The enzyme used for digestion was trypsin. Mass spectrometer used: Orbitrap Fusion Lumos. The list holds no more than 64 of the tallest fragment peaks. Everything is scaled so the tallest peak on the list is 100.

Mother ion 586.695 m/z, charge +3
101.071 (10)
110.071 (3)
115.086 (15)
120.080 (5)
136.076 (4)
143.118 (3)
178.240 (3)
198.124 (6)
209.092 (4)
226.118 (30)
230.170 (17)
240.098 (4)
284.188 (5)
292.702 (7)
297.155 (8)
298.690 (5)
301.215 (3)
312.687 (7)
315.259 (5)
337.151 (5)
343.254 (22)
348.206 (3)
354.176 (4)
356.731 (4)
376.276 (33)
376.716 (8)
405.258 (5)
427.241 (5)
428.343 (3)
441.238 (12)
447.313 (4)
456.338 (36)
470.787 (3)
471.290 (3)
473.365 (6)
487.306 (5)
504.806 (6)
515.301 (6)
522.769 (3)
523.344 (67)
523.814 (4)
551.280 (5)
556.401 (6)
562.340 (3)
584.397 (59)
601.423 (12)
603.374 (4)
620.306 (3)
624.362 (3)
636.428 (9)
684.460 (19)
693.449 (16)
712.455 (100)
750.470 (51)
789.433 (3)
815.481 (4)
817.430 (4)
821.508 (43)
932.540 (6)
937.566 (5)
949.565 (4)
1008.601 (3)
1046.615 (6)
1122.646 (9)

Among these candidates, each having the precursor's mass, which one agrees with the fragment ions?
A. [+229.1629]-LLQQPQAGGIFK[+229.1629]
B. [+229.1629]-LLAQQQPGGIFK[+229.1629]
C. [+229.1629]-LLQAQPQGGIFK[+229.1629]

[+229.1629]-LLQQPQAGGIFK[+229.1629] (A).

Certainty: 0.99
Ion assignments: 376.276 is y(1) | 523.344 is y(2) | 636.428 is y(3) | 693.449 is y(4) | 750.470 is y(5) | 821.508 is y(6) | 949.565 is y(7) | 1046.615 is y(8) | 523.814 is y(8) 2+ | 343.254 is b(1) | 456.338 is b(2) | 584.397 is b(3) | 712.455 is b(4) | 937.566 is b(6) | 1008.601 is b(7) | 1122.646 is b(9) | 932.540 is y(7)-NH3 | 515.301 is y(8)-NH3 2+ | 315.259 is a(1) | 428.343 is a(2) | 556.401 is a(3) | 684.460 is a(4) | 198.124 is QP-CO internal | 226.118 is QP internal | 297.155 is PQA internal | 354.176 is QQP internal | 101.071 is imm. Q | 120.080 is imm. F | 230.170 is intact tag